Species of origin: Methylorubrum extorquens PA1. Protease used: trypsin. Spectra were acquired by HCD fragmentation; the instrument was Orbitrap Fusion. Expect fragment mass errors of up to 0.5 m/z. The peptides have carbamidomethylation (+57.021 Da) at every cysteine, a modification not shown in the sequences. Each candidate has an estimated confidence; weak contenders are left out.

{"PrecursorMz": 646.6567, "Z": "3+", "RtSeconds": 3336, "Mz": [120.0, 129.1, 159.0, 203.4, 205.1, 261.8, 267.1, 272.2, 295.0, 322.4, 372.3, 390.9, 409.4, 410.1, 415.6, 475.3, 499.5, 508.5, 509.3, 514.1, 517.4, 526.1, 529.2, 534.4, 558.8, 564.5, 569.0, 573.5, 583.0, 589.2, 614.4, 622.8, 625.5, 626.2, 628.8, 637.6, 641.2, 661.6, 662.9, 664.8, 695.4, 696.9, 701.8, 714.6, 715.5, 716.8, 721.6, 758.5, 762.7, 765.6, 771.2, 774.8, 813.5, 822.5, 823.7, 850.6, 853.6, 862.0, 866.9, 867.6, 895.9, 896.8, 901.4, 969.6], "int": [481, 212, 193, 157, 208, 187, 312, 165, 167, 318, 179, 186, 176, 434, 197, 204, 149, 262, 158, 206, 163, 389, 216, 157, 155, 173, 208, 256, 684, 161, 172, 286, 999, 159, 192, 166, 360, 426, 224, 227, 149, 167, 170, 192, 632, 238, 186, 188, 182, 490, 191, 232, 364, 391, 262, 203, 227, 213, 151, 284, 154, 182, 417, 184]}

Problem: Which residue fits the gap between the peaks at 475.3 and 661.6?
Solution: The separation is 186.3, consistent with tryptophan (W) at residue mass 186.1.

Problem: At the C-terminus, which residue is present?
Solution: K = lysine.

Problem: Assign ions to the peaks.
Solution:
mz,ion
475.3,y4
661.6,y5
573.5,y9^2
715.5,y11^2
822.5,y13^2
410.1,b3
637.6,b5
526.1,b8^2
583.0,b9^2
267.1,a2
509.3,b4 or y8^2

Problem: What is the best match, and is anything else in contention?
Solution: {"M[Oxidation]FDVQREELIWGDRK": "99%"}

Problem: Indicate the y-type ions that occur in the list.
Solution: y4, y5, y9, y11 and y13.

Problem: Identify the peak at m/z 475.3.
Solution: m/z 475.3, ion y4, the last 4 residues (GDRK), charge 1+.